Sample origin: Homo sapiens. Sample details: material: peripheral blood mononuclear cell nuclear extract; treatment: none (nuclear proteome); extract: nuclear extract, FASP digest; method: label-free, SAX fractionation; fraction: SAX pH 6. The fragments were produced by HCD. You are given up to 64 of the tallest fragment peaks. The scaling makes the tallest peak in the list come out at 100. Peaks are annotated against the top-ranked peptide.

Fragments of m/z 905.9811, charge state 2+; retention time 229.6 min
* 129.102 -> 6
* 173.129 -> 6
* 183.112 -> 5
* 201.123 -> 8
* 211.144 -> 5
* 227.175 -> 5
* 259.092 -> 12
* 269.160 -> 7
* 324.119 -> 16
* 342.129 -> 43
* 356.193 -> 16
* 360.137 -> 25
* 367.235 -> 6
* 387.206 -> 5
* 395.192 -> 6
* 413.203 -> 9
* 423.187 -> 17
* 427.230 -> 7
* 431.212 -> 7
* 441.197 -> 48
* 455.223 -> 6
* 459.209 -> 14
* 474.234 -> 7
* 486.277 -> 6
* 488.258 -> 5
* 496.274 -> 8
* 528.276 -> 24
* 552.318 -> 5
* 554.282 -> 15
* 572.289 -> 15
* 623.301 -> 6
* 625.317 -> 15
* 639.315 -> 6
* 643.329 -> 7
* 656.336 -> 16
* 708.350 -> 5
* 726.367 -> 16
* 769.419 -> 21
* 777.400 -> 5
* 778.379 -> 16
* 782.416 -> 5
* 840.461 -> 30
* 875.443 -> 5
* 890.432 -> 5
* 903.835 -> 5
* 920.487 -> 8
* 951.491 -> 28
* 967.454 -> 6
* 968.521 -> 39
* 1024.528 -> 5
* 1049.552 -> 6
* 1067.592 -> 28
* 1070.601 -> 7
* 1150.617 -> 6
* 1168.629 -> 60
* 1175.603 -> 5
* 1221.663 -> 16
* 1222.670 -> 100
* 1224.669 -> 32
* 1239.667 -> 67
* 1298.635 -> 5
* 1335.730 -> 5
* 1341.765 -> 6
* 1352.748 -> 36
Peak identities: 269.160: y2 +HL, 356.193: y3 +S, 427.230: y4 +A, 528.276: y5 +T, 656.336: y6 +Q, 769.419: y7 +L, 840.461: y8 +A, 968.521: y9 +Q, 1067.592: y10 +V, 1168.629: y11 +T, 1239.667: y12 +A, 1352.748: y13 +L, 259.092: b2 +EE, 360.137: b3 +T, 459.209: b4 +V, 572.289: b5 +L, 643.329: b6 +A, 639.315: y6-NH3, 951.491: y9-NH3, 1150.617: y11-H2O, 1221.663: y12-H2O, 1335.730: y13-NH3, 342.129: b3-H2O, 441.197: b4-H2O, 554.282: b5-H2O, 625.317: b6-H2O, 726.367: b7-H2O, 1024.528: b10-H2O, 431.212: a4, 173.129: int. TV-CO, 183.112: int. TV-H2O, 201.123: int. TV
Peptide matches:
- EETVLATVQALQTASHL, 99%
PTMs: none
Backbone bonds with an ion: 14 of 16
Protein: Dolichyl-diphosphooligosaccharide--protein glycosyltransferase subunit 2 (RPN2, P04844)
Protein's organism: Homo sapiens
Order not fixed by the main ion series: H16-L17